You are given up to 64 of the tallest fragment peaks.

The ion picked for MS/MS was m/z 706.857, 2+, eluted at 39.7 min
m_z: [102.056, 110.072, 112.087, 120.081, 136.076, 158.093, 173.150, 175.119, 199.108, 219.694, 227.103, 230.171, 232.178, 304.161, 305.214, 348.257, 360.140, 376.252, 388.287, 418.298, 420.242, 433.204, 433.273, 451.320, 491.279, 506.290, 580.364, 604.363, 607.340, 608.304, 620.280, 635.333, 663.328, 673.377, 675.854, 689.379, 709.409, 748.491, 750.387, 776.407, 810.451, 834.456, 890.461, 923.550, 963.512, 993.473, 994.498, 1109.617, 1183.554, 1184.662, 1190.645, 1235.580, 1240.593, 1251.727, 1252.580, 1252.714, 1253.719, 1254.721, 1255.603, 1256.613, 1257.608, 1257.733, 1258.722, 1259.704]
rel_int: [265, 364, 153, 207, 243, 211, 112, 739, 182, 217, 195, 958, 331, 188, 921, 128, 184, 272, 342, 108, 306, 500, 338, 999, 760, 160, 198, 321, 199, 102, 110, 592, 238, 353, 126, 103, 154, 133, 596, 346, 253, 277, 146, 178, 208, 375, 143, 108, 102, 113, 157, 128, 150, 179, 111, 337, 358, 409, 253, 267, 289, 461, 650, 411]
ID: [TMTpro]-DQDINFSNR (very strong)
Elemental formula: C53[13C]7H94N16[15N]2O21
Calculated monoisotopic mass: 1411.7016 Da
Share of listed intensity explained: 29%
Cleavages seen: 6 of 8
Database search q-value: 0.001
Neutral mass: 1411.699 Da
Order taken from the database: F6-N8
What each peak is: 175.119 y1 +R, 750.387 y6, 433.204 y7(2+) +D, 993.473 y8 +Q, 420.242 b1 +[TMTpro]-D, 663.328 b3 +QD, 776.407 b4 +I, 890.461 b5 +N, 158.093 y1-NH3, 620.280 y5-NH3, 635.333 a3, 112.087 imm. R-NH3, 120.081 imm. F, 305.214 whole tag

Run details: Species of origin: Arabidopsis thaliana. Nine-day-old seedlings were lysed in SDT buffer, digested with trypsin by FASP, and 100 µg peptides per sample were TMT-labelled. The pooled peptides were fractionated and analysed by LC-MS/MS on a Q Exactive HF. Sample details: material: seedlings; medium: MS solid medium. Digest: trypsin. Instrument = Q Exactive HF; fragmentation = HCD.